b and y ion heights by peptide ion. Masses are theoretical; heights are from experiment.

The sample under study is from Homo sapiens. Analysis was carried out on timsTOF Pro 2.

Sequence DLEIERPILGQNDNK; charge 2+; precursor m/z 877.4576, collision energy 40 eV
```
358.161 : 100 "b3"
966.525 : 79 "b8"
1079.609 : 67 "b9"
756.389 : 38 "b6"
1378.733 : 32 "b12"
490.226 : 28 "y4"
675.306 : 26 "y6"
1396.754 : 15 "y12"
1493.759 : 13 "b13"
```

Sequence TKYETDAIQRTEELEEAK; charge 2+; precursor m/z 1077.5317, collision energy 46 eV
```
589.319 : 100 "y5"
738.330 : 92 "b6"
718.362 : 87 "y6"
1565.744 : 63 "b13"
1206.611 : 58 "b10"
476.235 : 55 "y4"
1436.702 : 55 "b12"
```

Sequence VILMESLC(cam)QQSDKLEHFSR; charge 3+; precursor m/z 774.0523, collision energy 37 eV
```
887.939 : 100 "b15²⁺"
213.160 : 88 "b2"
867.915 : 75 "y14²⁺"
546.278 : 65 "y4"
1074.532 : 62 "b9"
824.399 : 61 "y13²⁺"
1111.041 : 57 "y18²⁺"
687.842 : 48 "y11²⁺"
932.436 : 44 "y15²⁺"
1054.499 : 42 "y17²⁺"
1246.617 : 39 "y10"
458.754 : 35 "y7²⁺"
788.405 : 31 "y6"
1118.559 : 30 "y9"
559.783 : 29 "y9²⁺"
409.219 : 25 "y3"
457.284 : 25 "b4"
1404.650 : 15 "b12"
916.500 : 14 "y7"
262.151 : 13 "y2"
326.244 : 13 "b3"
767.857 : 13 "y12²⁺"
675.321 : 12 "y5"
997.957 : 12 "y16²⁺"
```

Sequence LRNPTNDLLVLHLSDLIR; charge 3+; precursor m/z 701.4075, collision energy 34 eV
```
603.346 : 100 "y5"
406.206 : 90 "b7²⁺"
853.489 : 86 "y7"
462.749 : 75 "b8²⁺"
696.379 : 71 "b6"
519.291 : 61 "b9²⁺"
589.866 : 61 "y10²⁺"
625.367 : 58 "b11²⁺"
811.406 : 53 "b7"
401.287 : 51 "y3"
427.248 : 51 "y7²⁺"
851.468 : 51 "b15²⁺"
750.438 : 49 "b13²⁺"
917.015 : 49 "y16²⁺"
1065.641 : 49 "y9"
646.408 : 47 "y11²⁺"
384.235 : 39 "b3"
483.790 : 39 "y8²⁺"
568.825 : 39 "b10²⁺"
288.203 : 38 "y2"
693.896 : 38 "b12²⁺"
1136.642 : 29 "b10"
582.336 : 28 "b5"
533.324 : 27 "y9²⁺"
1249.726 : 25 "b11"
966.573 : 15 "y8"
1037.574 : 15 "b9"
716.430 : 14 "y6"
1178.726 : 14 "y10"
924.490 : 12 "b8"
516.314 : 11 "y4"
```

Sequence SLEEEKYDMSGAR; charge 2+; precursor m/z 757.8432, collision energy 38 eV
```
521.250 : 100 "y5"
636.277 : 95 "y6"
459.209 : 89 "b4"
330.166 : 80 "b3"
799.340 : 65 "y7"
588.251 : 48 "b5"
1185.521 : 42 "y10"
390.210 : 39 "y4"
716.346 : 38 "b6"
879.409 : 36 "b7"
927.435 : 34 "y8"
994.436 : 31 "b8"
303.178 : 19 "y3"
1125.477 : 17 "b9"
1056.478 : 15 "y9"
1314.563 : 9 "y11"
1340.568 : 8 "b12"
```

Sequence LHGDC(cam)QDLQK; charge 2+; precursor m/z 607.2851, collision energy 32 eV
```
963.420 : 100 "y8"
388.255 : 87 "y3"
1067.458 : 79 "b9"
308.172 : 78 "b3"
711.288 : 77 "b6"
826.315 : 68 "b7"
503.282 : 59 "y4"
251.150 : 57 "b2"
423.199 : 56 "b4"
583.229 : 56 "b5"
906.399 : 38 "y7"
275.171 : 36 "y2"
791.372 : 32 "y6"
939.399 : 32 "b8"
1100.479 : 13 "y9"
```

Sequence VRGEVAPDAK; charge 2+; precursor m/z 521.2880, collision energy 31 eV
```
824.426 : 100 "b8"
612.346 : 85 "b6"
541.309 : 34 "b5"
442.241 : 25 "b4"
430.230 : 24 "y4"
895.463 : 14 "b9"
256.177 : 8 "b2"
218.150 : 8 "y2"
501.267 : 8 "y5"
313.198 : 6 "b3"
333.177 : 6 "y3"
786.399 : 5 "y8"
709.399 : 4 "b7"
600.335 : 3 "y6"
147.113 : 2 "y1"
729.378 : 1 "y7"
```

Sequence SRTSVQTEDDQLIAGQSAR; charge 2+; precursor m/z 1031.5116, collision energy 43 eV
```
760.395 : 100 "b7"
943.532 : 83 "y9"
1058.559 : 45 "y10"
1544.755 : 45 "b14"
589.305 : 13 "y6"
```

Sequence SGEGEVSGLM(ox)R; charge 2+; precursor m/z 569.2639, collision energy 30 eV
```
579.292 : 100 "y5"
492.260 : 83 "y4"
678.360 : 76 "y6"
807.403 : 61 "y7"
274.103 : 20 "b3"
864.424 : 20 "y8"
```

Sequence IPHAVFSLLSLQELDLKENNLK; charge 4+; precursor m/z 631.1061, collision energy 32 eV
```
617.325 : 100 "y5"
772.420 : 79 "y13²⁺"
419.240 : 61 "b4"
543.811 : 58 "y9²⁺"
752.409 : 50 "b7"
608.333 : 45 "y10²⁺"
665.377 : 45 "b6"
718.401 : 45 "b13²⁺"
1065.609 : 44 "b10"
309.166 : 43 "y5²⁺"
373.214 : 40 "y6²⁺"
858.504 : 36 "y7"
865.493 : 36 "b8"
1087.607 : 35 "y19²⁺"
728.904 : 27 "y12²⁺"
488.283 : 22 "y4"
1215.658 : 21 "y10"
1086.615 : 19 "y9"
973.531 : 18 "y8"
672.362 : 13 "y11²⁺"
828.962 : 13 "y14²⁺"
518.309 : 12 "b5"
745.420 : 11 "y6"
978.577 : 10 "b9"
```